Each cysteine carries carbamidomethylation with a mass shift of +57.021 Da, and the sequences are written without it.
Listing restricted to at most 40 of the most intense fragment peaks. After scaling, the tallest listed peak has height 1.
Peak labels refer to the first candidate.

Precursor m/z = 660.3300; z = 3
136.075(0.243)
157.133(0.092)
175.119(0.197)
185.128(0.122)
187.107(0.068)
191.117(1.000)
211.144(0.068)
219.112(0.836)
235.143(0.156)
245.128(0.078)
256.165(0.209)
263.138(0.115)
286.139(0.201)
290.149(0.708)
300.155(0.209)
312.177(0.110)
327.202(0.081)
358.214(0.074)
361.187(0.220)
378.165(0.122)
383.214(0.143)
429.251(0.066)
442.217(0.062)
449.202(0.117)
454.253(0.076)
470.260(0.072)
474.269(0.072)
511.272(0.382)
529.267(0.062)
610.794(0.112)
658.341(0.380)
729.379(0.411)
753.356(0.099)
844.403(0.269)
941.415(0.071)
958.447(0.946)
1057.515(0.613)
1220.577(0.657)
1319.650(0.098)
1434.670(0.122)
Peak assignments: 175.119 y1 | 312.177 y2 | 383.214 y3 | 454.253 y4 | 511.272 y5 | 658.341 y6 | 729.379 y7 | 844.403 y8 | 958.447 y9 | 1057.515 y10 | 1220.577 y11 | 610.794 y11^2 | 1319.650 y12 | 1434.670 y13 | 753.356 y14^2 | 219.112 b2 | 290.149 b3 | 361.187 b4 | 474.269 b5 | 941.415 y9-NH3 | 191.117 a2 | 157.133 AL-CO internal | 185.128 AL internal | 235.143 VY-CO internal | 256.165 AAL internal | 263.138 VY internal | 286.139 ADV internal | 300.155 LAD internal | 327.202 AALA internal | 378.165 DVY internal | 449.202 ADVY internal | 136.075 Imm-Y
Top hit: AFAALADVYVNDAFGAAHR
Assignment confidence: secure
Modifications: none; Precursor mass error: -0.8 ppm; Cleavages seen: 17 of 18; From protein: Phosphoglycerate kinase (pgk, A0ABM5M189); Observed mass: 1977.968 Da

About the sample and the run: The sample comes from Bacillus atrophaeus ATCC 9372. Experimental condition: strain: ATCC 9372; material: spores; extract: SDS-PAGE single band, trypsin digest. Protein cleavage by trypsin. Run on Q Exactive HF.